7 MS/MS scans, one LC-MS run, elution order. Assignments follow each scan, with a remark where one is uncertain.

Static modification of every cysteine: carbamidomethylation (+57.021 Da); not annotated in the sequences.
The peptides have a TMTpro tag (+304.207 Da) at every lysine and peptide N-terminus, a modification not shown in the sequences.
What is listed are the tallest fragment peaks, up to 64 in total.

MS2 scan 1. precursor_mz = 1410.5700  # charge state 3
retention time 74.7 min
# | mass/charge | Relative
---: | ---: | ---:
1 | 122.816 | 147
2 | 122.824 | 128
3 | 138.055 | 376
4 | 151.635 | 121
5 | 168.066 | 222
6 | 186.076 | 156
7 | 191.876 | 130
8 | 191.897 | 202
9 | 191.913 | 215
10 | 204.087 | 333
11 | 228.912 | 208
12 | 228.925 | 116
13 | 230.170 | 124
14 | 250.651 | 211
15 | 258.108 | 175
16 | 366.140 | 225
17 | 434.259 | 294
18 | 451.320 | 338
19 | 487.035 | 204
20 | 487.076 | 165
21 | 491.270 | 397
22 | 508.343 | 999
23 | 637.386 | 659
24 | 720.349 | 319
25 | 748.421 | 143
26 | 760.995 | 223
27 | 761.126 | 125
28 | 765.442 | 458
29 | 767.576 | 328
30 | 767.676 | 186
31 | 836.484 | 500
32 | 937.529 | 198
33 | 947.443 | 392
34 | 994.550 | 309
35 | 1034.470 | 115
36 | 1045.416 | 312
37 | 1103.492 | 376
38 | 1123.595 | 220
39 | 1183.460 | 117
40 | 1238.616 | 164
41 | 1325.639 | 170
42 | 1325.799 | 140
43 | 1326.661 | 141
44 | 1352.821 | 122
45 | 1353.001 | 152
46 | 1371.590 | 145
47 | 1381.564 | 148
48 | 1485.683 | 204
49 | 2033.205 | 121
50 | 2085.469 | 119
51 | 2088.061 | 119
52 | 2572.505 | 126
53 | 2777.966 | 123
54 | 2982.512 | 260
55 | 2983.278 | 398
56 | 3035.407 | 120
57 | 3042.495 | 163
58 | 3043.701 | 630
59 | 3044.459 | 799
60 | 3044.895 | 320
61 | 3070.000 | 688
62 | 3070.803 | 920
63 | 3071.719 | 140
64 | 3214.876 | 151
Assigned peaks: 451.320 (y1+) | 508.343 (y2+) | 637.386 (y3+) | 765.442 (y4+) | 836.484 (y5+) | 937.529 (y6+) | 994.550 (y7+) | 1123.595 (y8+) | 1238.616 (y9+) | 1325.639 (y10+) | 1485.683 (y11+) | 434.259 (b1+) | 720.349 (b5+) | 1045.416 (b8+) | 748.421 (y4-NH3+) | 947.443 (b8-H3PO4+) | 1034.470 (b9-H3PO4+)
Possible sequences:
1) EGGGDS[Phospho]SASS[Phospho]PTEEEQEQGEMSACSDEGTAQEGK (55%)
2) EGGGDSS[Phospho]ASS[Phospho]PTEEEQEQGEMSACSDEGTAQEGK (25%)
Positional isomers that this scan does not fully resolve.

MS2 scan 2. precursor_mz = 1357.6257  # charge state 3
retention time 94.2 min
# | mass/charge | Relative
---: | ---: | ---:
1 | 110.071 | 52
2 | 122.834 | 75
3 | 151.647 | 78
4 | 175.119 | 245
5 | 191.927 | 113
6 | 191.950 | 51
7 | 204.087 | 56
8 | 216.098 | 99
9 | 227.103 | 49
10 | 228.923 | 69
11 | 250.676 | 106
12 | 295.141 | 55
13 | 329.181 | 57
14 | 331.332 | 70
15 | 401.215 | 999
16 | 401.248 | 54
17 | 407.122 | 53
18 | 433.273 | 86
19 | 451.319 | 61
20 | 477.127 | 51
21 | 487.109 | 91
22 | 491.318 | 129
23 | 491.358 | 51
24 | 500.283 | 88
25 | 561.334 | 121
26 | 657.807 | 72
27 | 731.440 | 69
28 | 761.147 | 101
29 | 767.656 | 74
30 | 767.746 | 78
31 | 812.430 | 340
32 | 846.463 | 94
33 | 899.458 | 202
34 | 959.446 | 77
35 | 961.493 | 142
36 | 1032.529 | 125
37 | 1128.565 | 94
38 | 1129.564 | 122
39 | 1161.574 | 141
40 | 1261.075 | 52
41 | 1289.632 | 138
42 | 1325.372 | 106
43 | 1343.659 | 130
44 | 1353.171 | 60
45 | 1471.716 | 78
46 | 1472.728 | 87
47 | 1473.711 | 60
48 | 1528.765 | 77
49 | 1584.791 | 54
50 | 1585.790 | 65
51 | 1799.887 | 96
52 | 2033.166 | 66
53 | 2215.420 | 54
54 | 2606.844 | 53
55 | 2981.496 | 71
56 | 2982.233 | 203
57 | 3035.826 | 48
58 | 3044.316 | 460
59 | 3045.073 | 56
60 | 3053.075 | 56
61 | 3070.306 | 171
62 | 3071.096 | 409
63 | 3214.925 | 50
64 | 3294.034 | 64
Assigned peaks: 175.119 (y1+) | 401.215 (y3+) | 500.283 (y4+) | 812.430 (y7+) | 899.458 (y8+) | 1128.565 (y10+) | 1343.659 (y12+) | 1471.716 (y13+) | 1584.791 (y14+) | 1799.887 (y16+) | 433.273 (b1+) | 561.334 (b2+) | 731.440 (b4+) | 846.463 (b5+) | 961.493 (b6+) | 1032.529 (b7+) | 1161.574 (b8+) | 1289.632 (b9+) | 1528.765 (b12-H3PO4+) | 216.098 (internal-SQ) | 227.103 (internal-PE) | 329.181 (internal-SQI) | 1129.564 (y10+ isotope) | 1472.728 (y13+ isotope) | 1585.790 (y14+ isotope)
Possible sequences:
1) QQGLDDAEQGS[Phospho]LSDDAASVSQIQSQTQSPQSVPER (50%)
2) QQGLDDAEQGSLSDDAAS[Phospho]VSQIQSQTQSPQSVPER (25%)
3) QQGLDDAEQGSLS[Phospho]DDAASVSQIQSQTQSPQSVPER (20%)
Positional isomers that this scan does not fully resolve.
Protein: Gamma-adducin (Add3, Q9QYB5)

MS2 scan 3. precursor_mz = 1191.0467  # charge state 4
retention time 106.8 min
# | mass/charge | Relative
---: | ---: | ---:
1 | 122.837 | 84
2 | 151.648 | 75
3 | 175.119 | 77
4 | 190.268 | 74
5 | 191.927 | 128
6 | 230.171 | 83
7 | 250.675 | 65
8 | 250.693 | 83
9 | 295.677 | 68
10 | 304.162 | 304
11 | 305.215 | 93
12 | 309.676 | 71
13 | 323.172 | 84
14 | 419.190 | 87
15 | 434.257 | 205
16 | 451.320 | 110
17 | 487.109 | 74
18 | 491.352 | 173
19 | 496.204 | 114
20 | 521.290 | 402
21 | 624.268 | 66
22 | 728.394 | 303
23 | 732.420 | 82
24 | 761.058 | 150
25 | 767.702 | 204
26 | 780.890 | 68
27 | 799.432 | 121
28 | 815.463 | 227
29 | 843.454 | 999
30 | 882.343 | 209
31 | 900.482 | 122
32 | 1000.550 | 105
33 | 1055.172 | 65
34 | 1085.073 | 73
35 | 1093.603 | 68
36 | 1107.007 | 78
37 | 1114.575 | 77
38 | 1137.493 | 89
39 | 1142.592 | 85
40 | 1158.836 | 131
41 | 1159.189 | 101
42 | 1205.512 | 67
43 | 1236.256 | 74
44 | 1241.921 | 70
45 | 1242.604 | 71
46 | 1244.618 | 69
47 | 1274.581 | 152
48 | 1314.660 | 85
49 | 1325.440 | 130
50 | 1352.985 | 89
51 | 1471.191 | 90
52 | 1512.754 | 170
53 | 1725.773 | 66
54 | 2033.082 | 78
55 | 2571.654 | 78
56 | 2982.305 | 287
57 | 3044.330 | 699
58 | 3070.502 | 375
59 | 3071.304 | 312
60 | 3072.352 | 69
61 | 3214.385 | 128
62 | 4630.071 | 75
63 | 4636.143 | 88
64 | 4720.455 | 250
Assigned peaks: 175.119 (y1+) | 304.162 (y2+) | 419.190 (y3+) | 728.394 (y6+) | 799.432 (y7+) | 900.482 (y8+) | 1114.575 (y10+) | 1314.660 (y12+) | 1512.754 (y14+) | 434.257 (b1+) | 521.290 (b2+) | 843.454 (b5+) | 815.463 (a5+) | 323.172 (internal-PPQ) | 496.204 (internal-PPADD) | 305.215 (whole tag)
Possible sequences:
1) ESPPQPPADDGAEEPGS[Phospho]ETSDAKST[Phospho]PTAEDVTAPLVDER (25%)
2) ESPPQPPADDGAEEPGSETS[Phospho]DAKST[Phospho]PTAEDVTAPLVDER (20%)
3) ESPPQPPADDGAEEPGSET[Phospho]SDAKST[Phospho]PTAEDVTAPLVDER (10%)
4) ESPPQPPADDGAEEPGS[Phospho]ETSDAKS[Phospho]TPTAEDVTAPLVDER (10%)
Positional isomers that this scan does not fully resolve.

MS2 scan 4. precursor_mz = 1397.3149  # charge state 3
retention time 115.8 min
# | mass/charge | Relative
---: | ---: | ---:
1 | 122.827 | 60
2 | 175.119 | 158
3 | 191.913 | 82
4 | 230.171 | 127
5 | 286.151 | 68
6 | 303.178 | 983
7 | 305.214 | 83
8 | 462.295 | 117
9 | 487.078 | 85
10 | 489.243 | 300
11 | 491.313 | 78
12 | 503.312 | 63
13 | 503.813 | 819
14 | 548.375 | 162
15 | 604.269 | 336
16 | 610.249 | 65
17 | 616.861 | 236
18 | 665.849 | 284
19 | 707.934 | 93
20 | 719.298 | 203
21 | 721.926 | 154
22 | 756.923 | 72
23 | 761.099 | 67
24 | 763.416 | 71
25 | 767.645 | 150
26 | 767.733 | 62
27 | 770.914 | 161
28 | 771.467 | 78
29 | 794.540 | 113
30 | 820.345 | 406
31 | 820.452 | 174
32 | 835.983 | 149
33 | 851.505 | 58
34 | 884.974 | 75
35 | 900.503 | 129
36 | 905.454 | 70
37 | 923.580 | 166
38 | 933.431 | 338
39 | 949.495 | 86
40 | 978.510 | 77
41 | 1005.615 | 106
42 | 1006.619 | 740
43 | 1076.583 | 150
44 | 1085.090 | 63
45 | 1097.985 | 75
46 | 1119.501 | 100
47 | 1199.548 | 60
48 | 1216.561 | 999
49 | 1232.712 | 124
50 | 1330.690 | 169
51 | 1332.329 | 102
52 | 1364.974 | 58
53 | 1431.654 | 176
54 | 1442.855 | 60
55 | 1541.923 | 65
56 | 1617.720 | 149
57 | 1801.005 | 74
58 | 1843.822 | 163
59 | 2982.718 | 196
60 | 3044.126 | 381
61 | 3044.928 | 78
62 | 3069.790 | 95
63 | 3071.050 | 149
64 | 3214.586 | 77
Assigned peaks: 175.119 (y1+) | 303.178 (y2+) | 489.243 (y4+) | 604.269 (y5+) | 719.298 (y6+) | 820.345 (y7+) | 933.431 (y8+) | 1119.501 (y9+) | 1216.561 (y10+) | 1431.654 (y12+) | 1617.720 (y14+) | 1843.822 (y16+) | 794.540 (b2+) | 923.580 (b3+) | 462.295 (b3++) | 1330.690 (b6+) | 665.849 (b6++) | 770.914 (b8++) | 820.452 (b9++) | 884.974 (b10++) | 949.495 (b11++) | 286.151 (y2-NH3+) | 1097.985 (y20-H3PO4++) | 1006.619 (b4-H3PO4+) | 503.813 (b4-H3PO4++) | 1232.712 (b6-H3PO4+) | 616.861 (b6-H3PO4++) | 1442.855 (b8-H3PO4+) | 721.926 (b8-H3PO4++) | 1541.923 (b9-H3PO4+) | 771.467 (b9-H3PO4++) | 835.983 (b10-H3PO4++) | 900.503 (b11-H3PO4++) | 305.214 (whole tag)
Possible sequences:
1) GKET[Phospho]PEPLVEEGPQS[Phospho]PEGESQPWLTDDADQR (99%)
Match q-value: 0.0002
Protein: Capping protein-inhibiting regulator of actin dynamics (Cracd, Q5PR69)

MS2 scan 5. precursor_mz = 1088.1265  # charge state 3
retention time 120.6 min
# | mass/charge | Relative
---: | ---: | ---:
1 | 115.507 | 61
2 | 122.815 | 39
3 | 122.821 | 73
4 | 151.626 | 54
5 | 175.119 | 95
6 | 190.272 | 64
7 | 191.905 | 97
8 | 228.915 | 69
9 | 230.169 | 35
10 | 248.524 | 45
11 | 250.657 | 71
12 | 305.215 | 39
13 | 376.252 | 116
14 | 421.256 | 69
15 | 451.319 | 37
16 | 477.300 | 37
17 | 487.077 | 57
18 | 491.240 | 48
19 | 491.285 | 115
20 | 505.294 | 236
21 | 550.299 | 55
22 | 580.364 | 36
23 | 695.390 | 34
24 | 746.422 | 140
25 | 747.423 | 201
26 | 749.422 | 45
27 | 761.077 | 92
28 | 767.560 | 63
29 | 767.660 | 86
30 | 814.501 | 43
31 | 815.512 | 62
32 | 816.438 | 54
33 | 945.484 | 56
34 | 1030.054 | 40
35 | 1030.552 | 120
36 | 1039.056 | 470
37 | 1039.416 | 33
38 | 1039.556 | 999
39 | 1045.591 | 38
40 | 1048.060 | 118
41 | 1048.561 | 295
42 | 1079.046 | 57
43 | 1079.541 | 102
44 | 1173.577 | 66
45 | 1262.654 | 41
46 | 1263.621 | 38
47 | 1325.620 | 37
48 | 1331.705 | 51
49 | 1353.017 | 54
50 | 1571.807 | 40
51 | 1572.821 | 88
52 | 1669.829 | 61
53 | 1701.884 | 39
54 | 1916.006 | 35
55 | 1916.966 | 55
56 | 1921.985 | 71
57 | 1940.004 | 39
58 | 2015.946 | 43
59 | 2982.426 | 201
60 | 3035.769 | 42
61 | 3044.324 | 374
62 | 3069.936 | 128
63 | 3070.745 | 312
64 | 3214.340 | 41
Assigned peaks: 451.319 (y1+) | 580.364 (y2+) | 695.390 (y3+) | 945.484 (y5+) | 1173.577 (y7+) | 305.215 (whole tag)
Possible sequences:
1) QASASY[Phospho]DS[Phospho]EEEEEGLPMSYDEK (70%)
2) QASAS[Phospho]Y[Phospho]DSEEEEEGLPMSYDEK (5%)
Positional isomers that this scan does not fully resolve.

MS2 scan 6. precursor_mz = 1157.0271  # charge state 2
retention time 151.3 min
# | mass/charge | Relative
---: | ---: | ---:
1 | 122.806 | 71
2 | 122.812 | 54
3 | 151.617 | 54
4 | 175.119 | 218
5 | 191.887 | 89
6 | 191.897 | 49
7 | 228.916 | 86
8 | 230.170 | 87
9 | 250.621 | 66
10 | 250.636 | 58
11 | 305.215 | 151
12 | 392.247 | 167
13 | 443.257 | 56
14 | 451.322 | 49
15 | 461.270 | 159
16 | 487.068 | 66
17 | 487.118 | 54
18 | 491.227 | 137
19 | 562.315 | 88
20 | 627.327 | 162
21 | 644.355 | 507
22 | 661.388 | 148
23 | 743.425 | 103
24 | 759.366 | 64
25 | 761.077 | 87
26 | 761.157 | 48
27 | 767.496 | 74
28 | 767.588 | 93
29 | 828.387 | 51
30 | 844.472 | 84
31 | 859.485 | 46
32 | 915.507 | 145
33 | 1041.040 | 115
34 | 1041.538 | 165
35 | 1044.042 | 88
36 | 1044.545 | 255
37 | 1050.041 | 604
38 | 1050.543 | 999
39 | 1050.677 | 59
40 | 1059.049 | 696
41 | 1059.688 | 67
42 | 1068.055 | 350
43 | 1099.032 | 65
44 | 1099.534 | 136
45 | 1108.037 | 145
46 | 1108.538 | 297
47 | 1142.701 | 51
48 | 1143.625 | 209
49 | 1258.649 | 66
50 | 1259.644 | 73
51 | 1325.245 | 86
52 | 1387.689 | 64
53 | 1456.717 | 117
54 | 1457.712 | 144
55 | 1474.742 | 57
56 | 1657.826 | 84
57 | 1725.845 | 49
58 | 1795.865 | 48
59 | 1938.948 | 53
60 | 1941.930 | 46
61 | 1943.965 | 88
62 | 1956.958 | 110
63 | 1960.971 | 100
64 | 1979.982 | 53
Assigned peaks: 175.119 (y1+) | 644.355 (y5+) | 743.425 (y6+) | 844.472 (y7+) | 915.507 (y8+) | 1044.545 (y9+) | 1143.625 (y10+) | 1258.649 (y11+) | 1387.689 (y12+) | 392.247 (b1+) | 759.366 (b4+) | 627.327 (y5-NH3+) | 1456.717 (y13-H3PO4+) | 461.270 (b2-H3PO4+) | 562.315 (b3-H3PO4+) | 661.388 (b4-H3PO4+) | 828.387 (b5-H3PO4+) | 1108.037 (p-H3PO4++) | 305.215 (whole tag) | 1108.538 (p-H3PO4++ isotope) | 1259.644 (y11+ isotope) | 1457.712 (y13-H3PO4+ isotope)
Possible sequences:
1) SS[Phospho]TVS[Phospho]EDVEATVPMLQR (85%)
2) SST[Phospho]VS[Phospho]EDVEATVPMLQR (15%)
Positional isomers that this scan does not fully resolve.
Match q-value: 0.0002
Protein: Volume-regulated anion channel subunit LRRC8A (Lrrc8a, Q80WG5)

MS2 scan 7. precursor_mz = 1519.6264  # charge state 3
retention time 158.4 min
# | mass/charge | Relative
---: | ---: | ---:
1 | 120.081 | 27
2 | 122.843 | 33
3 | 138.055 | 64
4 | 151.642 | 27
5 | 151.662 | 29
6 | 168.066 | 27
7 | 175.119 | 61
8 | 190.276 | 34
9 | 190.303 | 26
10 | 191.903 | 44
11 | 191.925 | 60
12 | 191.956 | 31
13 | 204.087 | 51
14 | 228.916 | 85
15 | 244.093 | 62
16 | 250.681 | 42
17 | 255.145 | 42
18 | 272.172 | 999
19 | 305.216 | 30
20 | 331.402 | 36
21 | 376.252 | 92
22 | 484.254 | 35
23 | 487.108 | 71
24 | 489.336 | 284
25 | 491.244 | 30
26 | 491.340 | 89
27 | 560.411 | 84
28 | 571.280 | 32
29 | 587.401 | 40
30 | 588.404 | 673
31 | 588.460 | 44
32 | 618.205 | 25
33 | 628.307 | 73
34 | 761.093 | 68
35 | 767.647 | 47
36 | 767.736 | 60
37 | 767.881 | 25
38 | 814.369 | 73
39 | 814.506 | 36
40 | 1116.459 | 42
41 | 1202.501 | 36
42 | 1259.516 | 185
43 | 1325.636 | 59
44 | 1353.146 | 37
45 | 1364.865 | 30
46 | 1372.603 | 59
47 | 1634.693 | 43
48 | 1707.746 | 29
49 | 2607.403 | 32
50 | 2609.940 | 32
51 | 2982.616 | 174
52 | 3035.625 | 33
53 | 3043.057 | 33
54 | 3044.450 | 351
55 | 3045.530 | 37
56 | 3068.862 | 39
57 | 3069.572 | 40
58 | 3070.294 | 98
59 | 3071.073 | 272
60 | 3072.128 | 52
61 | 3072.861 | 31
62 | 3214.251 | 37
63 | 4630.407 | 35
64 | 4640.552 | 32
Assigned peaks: 175.119 (y1+) | 272.172 (y2+) | 484.254 (y4+) | 571.280 (y5+) | 628.307 (y6+) | 814.369 (y8+) | 1202.501 (y12+) | 1259.516 (y13+) | 1372.603 (y14+) | 1634.693 (y16+) | 376.252 (b1+) | 489.336 (b2+) | 588.404 (b3+) | 814.506 (b5+) | 1707.746 (b12+) | 255.145 (y2-NH3+) | 560.411 (a3+) | 244.093 (internal-NE) | 618.205 (internal-PEM[Oxidation]ED) | 120.081 (imm F) | 305.216 (whole tag)
Possible sequences:
1) ALVPEM[Oxidation]EDEDEEDDS[Phospho]EDAINEFDFLGSGEDGEGSPDPR (90%)
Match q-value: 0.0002
Protein: Striatin-4 (Strn4, P58404)

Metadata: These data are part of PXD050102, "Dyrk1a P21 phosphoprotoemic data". Taxonomy: Mus musculus. Whole brains snap-frozen, trypsin-digested, fractionated by solid-phase extraction; phosphopeptides enriched by site-specific antibody immunoaffinity (protein A beads); LC-MS/MS on Orbitrap Fusion. Recorded for this sample: material: whole brain; time: postnatal day 21; extract: phosphopeptide immunoaffinity enrichment. Digestion enzyme: trypsin. These are HCD spectra acquired on Orbitrap Fusion.